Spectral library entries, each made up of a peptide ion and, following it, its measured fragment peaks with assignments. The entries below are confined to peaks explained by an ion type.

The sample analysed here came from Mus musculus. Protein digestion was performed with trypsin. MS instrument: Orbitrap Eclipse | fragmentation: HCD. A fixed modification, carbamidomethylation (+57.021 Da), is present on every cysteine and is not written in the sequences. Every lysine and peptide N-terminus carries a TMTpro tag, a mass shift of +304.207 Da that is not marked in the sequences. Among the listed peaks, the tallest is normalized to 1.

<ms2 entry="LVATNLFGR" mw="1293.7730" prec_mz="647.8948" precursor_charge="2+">
<m_z>112.087 120.081 158.093 175.119 215.115 232.141 287.136 305.215 329.183 362.183 379.210 390.305 400.220 418.300 475.267 489.373 492.294 517.368 588.405 589.311 606.337 638.890 639.382 671.443 689.453 690.359 707.385 761.396 775.501 778.422 785.486 803.496 860.465 877.491 888.585 916.581</m_z>
<RelativeIntensity>0.05 0.21 0.15 0.40 0.13 0.12 0.07 0.26 0.06 0.26 0.18 0.29 0.10 0.75 0.06 0.05 0.16 0.47 0.42 0.21 0.17 0.15 0.07 0.13 0.31 0.04 0.20 0.06 0.08 0.53 0.13 1.00 0.05 0.98 0.09 0.45</RelativeIntensity>
<annotation>"R-NH3 immonium" "F immonium" "y1-NH3" "y1" "y2-NH3" "y2" "int(ATN)" "intact tag" "int(TNL)" "y3-NH3" "y3" "a1" "int(ATNL)" "b1" "y4-NH3" "a2" "y4" "b2" "b3" "y5-NH3" "y5" "p-H2O^2" "p-NH3^2" "b4-H2O" "b4" "y6-NH3" "y6" "y7-NH3" "a5" "y7" "b5-H2O" "b5" "y8-NH3" "y8" "a6" "b6"</annotation>
</ms2>
How sure: 99%